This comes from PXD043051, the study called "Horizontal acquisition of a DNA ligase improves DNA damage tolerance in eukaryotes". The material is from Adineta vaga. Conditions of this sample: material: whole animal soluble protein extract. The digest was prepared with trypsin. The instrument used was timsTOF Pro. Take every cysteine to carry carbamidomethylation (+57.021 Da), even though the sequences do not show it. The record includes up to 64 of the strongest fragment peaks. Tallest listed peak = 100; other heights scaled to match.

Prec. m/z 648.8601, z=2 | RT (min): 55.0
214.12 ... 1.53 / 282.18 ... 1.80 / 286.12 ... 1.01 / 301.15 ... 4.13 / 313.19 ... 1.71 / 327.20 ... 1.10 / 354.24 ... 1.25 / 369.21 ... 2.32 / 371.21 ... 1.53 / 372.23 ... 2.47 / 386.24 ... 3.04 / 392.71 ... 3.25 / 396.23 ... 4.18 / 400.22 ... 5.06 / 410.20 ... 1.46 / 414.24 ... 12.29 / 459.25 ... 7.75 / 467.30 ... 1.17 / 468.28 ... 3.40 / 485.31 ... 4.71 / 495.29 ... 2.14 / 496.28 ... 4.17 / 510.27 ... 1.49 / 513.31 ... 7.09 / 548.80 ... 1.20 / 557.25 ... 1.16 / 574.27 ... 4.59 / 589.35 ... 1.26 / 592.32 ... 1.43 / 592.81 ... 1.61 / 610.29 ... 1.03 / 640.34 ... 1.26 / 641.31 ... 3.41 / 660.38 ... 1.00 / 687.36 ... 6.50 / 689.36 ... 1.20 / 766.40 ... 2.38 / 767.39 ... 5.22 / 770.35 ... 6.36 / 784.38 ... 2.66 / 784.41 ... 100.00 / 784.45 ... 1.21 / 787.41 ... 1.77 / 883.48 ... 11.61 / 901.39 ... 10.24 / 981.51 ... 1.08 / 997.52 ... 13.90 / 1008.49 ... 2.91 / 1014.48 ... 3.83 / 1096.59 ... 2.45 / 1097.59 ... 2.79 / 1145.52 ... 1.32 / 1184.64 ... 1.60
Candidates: {"LSVNVPLDFHR": 0.99}
Chemical formula: C59H93N17O16
Theoretical neutral mass: 1295.6986 Da
Precursor mass error: +5.4 ppm
Share of listed intensity explained: 79%
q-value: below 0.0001
Ions assigned: 214.12 [internal VN], 282.18 [b3-H2O], 301.15 [internal SVN], 313.19 [internal VNV], 386.24 [a4], 392.71 [y6 2+], 396.23 [b4-H2O], 400.22 [internal SVNV], 414.24 [b4], 459.25 [y3], 485.31 [a5], 495.29 [b5-H2O], 496.28 [b5-NH3], 513.31 [b5], 548.80 [y9 2+], 557.25 [y4-NH3], 574.27 [y4], 592.32 [y10 2+], 592.81 [y10 2+ isotope], 640.34 [precursor-NH3 2+], 687.36 [y5], 766.40 [y6-H2O], 767.39 [y6-NH3], 784.41 [y6], 883.48 [y7], 997.52 [y8], 1096.59 [y9], 1097.59 [y9 isotope]